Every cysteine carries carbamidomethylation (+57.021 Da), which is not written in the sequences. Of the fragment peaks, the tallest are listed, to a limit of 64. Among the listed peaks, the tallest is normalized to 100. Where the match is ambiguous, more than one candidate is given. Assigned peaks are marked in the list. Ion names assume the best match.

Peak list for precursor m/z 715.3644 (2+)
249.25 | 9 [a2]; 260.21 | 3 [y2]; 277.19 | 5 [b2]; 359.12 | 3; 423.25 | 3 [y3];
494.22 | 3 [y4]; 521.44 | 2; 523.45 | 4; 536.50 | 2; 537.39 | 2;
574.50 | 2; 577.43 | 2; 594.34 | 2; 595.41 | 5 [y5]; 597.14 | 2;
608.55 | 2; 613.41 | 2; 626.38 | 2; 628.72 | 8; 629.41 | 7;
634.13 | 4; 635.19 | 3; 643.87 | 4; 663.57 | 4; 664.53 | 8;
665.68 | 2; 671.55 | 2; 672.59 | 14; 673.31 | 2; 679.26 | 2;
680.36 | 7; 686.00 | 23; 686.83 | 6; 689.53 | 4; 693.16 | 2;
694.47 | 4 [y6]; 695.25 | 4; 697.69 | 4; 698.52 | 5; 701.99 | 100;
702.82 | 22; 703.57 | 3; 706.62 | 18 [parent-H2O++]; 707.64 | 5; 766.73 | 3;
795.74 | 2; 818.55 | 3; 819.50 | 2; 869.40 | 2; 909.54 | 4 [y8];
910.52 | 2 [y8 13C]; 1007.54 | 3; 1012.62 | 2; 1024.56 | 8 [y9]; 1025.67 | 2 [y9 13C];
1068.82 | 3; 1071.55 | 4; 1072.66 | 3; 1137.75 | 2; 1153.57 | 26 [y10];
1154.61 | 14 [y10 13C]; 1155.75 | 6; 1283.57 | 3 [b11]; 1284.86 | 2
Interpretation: YIEDNTVTAYLK [firm, 99%]
Mods: none | Calculated monoisotopic mass: 1428.7137 Da | Error: +0.4 ppm | Matched intensity: 26% | Bond coverage: 9 of 11 | Order taken from the database: Y1-I2, N5-T6

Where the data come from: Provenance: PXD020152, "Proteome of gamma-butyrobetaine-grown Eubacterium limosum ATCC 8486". Taxon: Eubacterium limosum. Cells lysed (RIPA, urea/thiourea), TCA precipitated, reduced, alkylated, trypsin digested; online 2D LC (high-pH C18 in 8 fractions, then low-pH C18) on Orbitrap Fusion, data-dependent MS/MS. The protease here was trypsin. The spectra were recorded on Orbitrap Fusion. Low-resolution MS/MS; allow 0.5 m/z on fragment masses.